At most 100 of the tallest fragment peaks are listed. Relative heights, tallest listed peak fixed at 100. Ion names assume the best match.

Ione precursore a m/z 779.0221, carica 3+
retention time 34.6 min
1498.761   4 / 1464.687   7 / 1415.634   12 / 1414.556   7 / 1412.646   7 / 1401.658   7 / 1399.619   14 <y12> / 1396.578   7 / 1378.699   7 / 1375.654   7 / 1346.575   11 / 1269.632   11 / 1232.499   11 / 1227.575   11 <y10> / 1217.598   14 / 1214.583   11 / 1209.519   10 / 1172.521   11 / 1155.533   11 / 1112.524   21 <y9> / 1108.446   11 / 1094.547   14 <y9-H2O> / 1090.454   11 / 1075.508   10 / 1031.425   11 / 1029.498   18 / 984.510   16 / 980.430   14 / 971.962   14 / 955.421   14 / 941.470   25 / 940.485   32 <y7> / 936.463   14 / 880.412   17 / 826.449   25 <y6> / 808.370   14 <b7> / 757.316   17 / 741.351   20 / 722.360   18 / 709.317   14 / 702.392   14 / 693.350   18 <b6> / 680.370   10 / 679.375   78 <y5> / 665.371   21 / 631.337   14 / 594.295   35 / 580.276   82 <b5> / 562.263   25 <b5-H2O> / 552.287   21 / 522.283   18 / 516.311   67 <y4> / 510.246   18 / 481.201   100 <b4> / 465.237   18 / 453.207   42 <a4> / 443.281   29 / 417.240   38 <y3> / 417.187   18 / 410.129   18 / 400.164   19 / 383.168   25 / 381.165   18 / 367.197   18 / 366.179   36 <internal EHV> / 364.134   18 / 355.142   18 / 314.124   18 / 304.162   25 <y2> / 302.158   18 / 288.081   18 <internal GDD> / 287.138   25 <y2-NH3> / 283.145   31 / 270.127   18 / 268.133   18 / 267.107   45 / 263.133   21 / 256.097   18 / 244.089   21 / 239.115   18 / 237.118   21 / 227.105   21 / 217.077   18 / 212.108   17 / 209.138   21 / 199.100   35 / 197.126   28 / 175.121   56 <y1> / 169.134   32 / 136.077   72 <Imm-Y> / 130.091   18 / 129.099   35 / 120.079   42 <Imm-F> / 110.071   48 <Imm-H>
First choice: VDEHVIDQGDDGDNFYVIER
Estimated confidence: 99%
Next best: nothing close
Modifications: none | Elemental formula: C100H147N27O38 | Monoisotopic mass: 2334.0400 Da | Intensity explained: 43%

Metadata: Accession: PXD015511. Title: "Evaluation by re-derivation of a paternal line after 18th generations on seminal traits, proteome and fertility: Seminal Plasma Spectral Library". Biological source: Oryctolagus cuniculus. Sample details: strain: paternal line R; material: seminal plasma; extract: 1D SDS-PAGE gel slices, in-gel trypsin digest. Enzyme: trypsin. Acquisition was done on TripleTOF 5600.